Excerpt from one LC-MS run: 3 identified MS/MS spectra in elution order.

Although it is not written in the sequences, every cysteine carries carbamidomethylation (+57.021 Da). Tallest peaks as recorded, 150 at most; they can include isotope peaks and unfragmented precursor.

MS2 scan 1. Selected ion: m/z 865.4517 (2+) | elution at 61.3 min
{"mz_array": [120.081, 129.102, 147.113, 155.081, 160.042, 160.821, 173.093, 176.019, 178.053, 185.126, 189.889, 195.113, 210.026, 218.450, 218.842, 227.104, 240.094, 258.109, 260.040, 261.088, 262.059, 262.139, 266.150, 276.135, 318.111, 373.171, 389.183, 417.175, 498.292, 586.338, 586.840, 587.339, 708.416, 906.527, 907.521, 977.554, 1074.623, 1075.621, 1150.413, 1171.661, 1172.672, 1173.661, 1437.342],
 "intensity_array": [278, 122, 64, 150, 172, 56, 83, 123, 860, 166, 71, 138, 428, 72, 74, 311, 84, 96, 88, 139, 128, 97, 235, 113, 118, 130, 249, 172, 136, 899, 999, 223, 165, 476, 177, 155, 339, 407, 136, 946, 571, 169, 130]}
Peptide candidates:
1. SSTGPEPPAPTPLLAER[Label:13C(6)15N(4)] - 90%
PTMs: a heavy SILAC label on R17
Chemical formula: C69[13C]6H122N16[15N]4O26
Calculated mass: 1728.8922 Da
Share of listed intensity explained: 54%
Organism: Homo sapiens
Assigned peaks: 185.13 = y1+, 498.29 = y4+, 708.42 = y6+, 906.53 = y8+, 977.55 = y9+, 1074.62 = y10+, 1171.66 = y11+, 586.34 = y11++, 258.11 = b3-H2O+, 266.15 = PPA internal, 586.84 = y11++ iso1, 587.34 = y11++ iso2, 1075.62 = y10+ iso1, 1172.67 = y11+ iso1

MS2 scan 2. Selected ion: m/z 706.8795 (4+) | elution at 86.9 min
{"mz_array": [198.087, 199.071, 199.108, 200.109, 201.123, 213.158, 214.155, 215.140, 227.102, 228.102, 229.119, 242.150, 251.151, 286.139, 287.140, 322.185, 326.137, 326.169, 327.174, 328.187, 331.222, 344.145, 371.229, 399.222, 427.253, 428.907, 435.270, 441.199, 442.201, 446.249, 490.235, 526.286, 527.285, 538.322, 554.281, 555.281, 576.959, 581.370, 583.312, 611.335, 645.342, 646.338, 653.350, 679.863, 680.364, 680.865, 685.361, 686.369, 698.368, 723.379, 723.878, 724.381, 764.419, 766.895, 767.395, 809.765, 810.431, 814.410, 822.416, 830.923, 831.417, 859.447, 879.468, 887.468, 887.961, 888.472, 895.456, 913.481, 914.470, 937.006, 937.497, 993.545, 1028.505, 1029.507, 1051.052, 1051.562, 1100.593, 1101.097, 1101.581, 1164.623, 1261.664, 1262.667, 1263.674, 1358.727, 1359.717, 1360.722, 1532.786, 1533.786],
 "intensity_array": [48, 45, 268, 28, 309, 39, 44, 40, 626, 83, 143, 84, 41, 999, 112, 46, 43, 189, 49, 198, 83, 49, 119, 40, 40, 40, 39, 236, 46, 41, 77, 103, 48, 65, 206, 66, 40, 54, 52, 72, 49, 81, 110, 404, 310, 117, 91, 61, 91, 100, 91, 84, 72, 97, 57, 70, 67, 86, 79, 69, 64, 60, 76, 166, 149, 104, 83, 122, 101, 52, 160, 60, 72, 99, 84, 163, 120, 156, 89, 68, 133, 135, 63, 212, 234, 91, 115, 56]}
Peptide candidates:
1. GLDIPEVDLVIQSSPPK[Label:13C(6)15N(2)]DVESYIHR[Label:13C(6)15N(4)] - 99%
PTMs: a heavy SILAC label on K17 and a heavy SILAC label on R25
Chemical formula: C113[13C]12H200N26[15N]6O41
Calculated mass: 2823.4773 Da
Share of listed intensity explained: 75%
Organism: Homo sapiens
Assigned peaks: 322.19 = y2+, 435.27 = y3+, 685.36 = y5+, 814.41 = y6+, 913.48 = y7+, 1028.51 = y8+, 1164.62 = y9+, 1261.66 = y10+, 1358.73 = y11+, 679.86 = y11++, 723.38 = y12++, 1532.79 = y13+, 766.90 = y13++, 830.92 = y14++, 554.28 = y14+++, 887.47 = y15++, 937.01 = y16++, 993.55 = y17++, 1051.05 = y18++, 1100.59 = y19++, 286.14 = b3+, 399.22 = b4+, 1051.56 = b10+, 895.46 = y7-H2O+, 822.42 = y14-NH3++, 371.23 = a4+, 199.11 = PE-CO internal, 201.12 = LD-CO internal, 213.16 = LV internal, 214.16 = IQ-CO internal, 227.10 = PE internal, 229.12 = LD internal, 242.15 = IQ internal, 251.15 = IH internal, 326.14 = EVD-H2O internal, 326.17 = DIP internal, 328.19 = VDL internal, 331.22 = PPK[Label:13C(6)15N(2)] internal, 344.15 = EVD internal, 427.25 = VDLV internal, 441.20 = PEVD internal, 446.25 = PPK[Label:13C(6)15N(2)]D internal, 653.35 = PEVDLV internal, 287.14 = b3+ iso1, 327.17 = DIP internal iso1, 442.20 = PEVD internal iso1, 680.36 = y11++ iso1, 680.87 = y11++ iso2, 686.37 = y5+ iso1, 723.88 = y12++ iso1, 724.38 = y12++ iso2, 767.40 = y13++ iso1, 1101.10 = y19++ iso1, 1262.67 = y10+ iso1, 1263.67 = y10+ iso2, 1533.79 = y13+ iso1

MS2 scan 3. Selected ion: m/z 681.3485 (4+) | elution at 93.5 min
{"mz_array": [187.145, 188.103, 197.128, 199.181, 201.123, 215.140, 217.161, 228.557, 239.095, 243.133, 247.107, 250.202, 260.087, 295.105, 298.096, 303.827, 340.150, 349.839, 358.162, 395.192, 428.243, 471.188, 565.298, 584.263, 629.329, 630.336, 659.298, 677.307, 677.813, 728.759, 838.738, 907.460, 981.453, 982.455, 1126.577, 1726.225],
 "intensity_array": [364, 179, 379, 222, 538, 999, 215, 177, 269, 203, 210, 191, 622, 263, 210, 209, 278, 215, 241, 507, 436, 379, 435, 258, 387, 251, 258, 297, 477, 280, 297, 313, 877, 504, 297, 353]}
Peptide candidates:
1. EIDMLLK[Label:13C(6)15N(2)]EYLLSGDISEAEHCLK[Label:13C(6)15N(2)] - 90%
PTMs: a heavy SILAC label on K7 and a heavy SILAC label on K23
Chemical formula: C106[13C]12H192N24[15N]4O40S2
Calculated mass: 2721.3576 Da
Share of listed intensity explained: 52%
Organism: Homo sapiens
Assigned peaks: 428.24 = y3+, 565.30 = y4+, 981.45 = y8+, 677.31 = y12++, 243.13 = b2+, 358.16 = b3+, 250.20 = y2-H2O+, 340.15 = b3-H2O+, 471.19 = b4-H2O+, 584.26 = b5-H2O+, 1126.58 = b9-NH3+, 215.14 = a2+, 260.09 = SGD internal, 677.81 = y12++ iso1, 982.46 = y8+ iso1

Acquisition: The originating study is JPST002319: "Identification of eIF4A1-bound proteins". The sample was obtained from Homo sapiens. Protein digestion was performed with trypsin. Source instrument: Q Exactive.